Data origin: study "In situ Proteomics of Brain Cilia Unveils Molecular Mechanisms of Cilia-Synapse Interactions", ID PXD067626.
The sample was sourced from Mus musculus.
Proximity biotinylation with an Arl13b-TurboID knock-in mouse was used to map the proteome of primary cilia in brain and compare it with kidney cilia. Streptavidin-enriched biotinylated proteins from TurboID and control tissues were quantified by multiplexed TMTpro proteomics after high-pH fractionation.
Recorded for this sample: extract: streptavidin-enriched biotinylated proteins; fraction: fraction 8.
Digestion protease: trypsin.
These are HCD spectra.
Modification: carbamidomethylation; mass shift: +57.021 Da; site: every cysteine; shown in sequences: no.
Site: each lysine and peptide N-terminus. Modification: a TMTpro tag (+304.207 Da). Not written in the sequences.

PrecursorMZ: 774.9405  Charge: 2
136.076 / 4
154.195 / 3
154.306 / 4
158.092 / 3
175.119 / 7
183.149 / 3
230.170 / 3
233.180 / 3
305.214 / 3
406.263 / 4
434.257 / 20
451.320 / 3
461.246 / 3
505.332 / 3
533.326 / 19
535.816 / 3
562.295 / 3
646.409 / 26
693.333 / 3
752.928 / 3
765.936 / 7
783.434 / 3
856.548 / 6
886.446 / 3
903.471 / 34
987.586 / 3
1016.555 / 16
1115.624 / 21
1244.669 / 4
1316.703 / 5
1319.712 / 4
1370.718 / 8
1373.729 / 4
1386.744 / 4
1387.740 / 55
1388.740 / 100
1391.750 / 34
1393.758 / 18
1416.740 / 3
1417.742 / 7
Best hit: EVLPLMTAAGSR
Confidence in the match: very high, 99%
Modifications: only the fixed ones | Theoretical neutral mass: 1547.8666 Da | Share of listed intensity explained: 40% | Bond coverage: 7 of 11 | Order not shown by the fragments: P4-L5, A8-S11
Explained peaks:
136.076 / 4 [n/a]
154.195 / 3 [n/a]
154.306 / 4 [n/a]
158.092 / 3 [y1-NH3]
175.119 / 7 [y1]
183.149 / 3 [n/a]
230.170 / 3 [n/a]
233.180 / 3 [n/a]
305.214 / 3 [whole tag]
406.263 / 4 [a1]
434.257 / 20 [b1]
451.320 / 3 [n/a]
461.246 / 3 [y5]
505.332 / 3 [a2]
533.326 / 19 [b2]
535.816 / 3 [n/a]
562.295 / 3 [y6]
646.409 / 26 [b3]
693.333 / 3 [y7]
752.928 / 3 [n/a]
765.936 / 7 [precursor-H2O(2+)]
783.434 / 3 [n/a]
856.548 / 6 [b5]
886.446 / 3 [y9-NH3]
903.471 / 34 [y9]
987.586 / 3 [b6]
1016.555 / 16 [y10]
1115.624 / 21 [y11]
1244.669 / 4 [n/a]
1316.703 / 5 [n/a]
1319.712 / 4 [n/a]
1370.718 / 8 [n/a]
1373.729 / 4 [n/a]
1386.744 / 4 [n/a]
1387.740 / 55 [n/a]
1388.740 / 100 [n/a]
1391.750 / 34 [n/a]
1393.758 / 18 [n/a]
1416.740 / 3 [n/a]
1417.742 / 7 [n/a]